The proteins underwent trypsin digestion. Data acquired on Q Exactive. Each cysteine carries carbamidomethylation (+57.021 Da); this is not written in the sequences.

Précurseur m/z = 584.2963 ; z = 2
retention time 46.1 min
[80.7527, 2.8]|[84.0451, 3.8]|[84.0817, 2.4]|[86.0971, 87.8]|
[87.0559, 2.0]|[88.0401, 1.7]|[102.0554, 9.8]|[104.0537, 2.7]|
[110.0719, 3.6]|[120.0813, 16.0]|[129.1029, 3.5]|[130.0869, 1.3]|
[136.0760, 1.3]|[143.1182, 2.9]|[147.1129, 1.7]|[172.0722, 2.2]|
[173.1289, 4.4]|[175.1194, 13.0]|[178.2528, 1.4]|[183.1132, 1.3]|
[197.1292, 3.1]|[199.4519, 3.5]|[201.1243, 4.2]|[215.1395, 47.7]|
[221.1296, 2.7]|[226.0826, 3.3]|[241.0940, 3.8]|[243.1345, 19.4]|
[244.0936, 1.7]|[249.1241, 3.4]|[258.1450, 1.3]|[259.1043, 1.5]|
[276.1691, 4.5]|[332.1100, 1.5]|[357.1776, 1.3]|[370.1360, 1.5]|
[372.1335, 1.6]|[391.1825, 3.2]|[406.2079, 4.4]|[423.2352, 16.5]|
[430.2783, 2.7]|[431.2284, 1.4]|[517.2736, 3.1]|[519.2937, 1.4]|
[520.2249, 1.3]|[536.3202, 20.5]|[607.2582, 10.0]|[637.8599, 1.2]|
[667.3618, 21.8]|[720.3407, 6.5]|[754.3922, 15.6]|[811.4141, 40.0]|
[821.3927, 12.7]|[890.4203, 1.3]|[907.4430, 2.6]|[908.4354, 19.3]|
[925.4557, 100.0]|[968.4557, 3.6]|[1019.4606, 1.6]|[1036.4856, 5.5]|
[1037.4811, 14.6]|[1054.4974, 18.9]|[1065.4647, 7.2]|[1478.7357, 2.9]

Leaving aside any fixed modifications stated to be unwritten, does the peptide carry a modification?
No, none.

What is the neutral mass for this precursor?
It is 1166.578 Da, since (m/z − 1.00728) × 2 gives that value.

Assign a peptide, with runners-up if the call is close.
LENGSMLFTR [99%]

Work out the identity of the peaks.
84.0451: imm. E-H2O | 86.0971: imm. L/I | 87.0559: imm. N | 102.0554: imm. E | 104.0537: imm. M | 120.0813: imm. F | 172.0722: int(NG) | 175.1194: y1 | 215.1395: a2 | 221.1296: int(FT-CO) | 226.0826: int(EN-H2O) | 241.0940: int(NGS-H2O) | 243.1345: b2 | 244.0936: int(EN) | 249.1241: int(FT) | 259.1043: int(NGS) | 276.1691: y2 | 357.1776: b3 | 406.2079: y7++ | 423.2352: y3 | 519.2937: y4-NH3 | 536.3202: y4 | 667.3618: y5 | 754.3922: y6 | 811.4141: y7 | 907.4430: y8-H2O | 908.4354: y8-NH3 | 925.4557: y8 | 1036.4856: y9-H2O | 1037.4811: y9-NH3 | 1054.4974: y9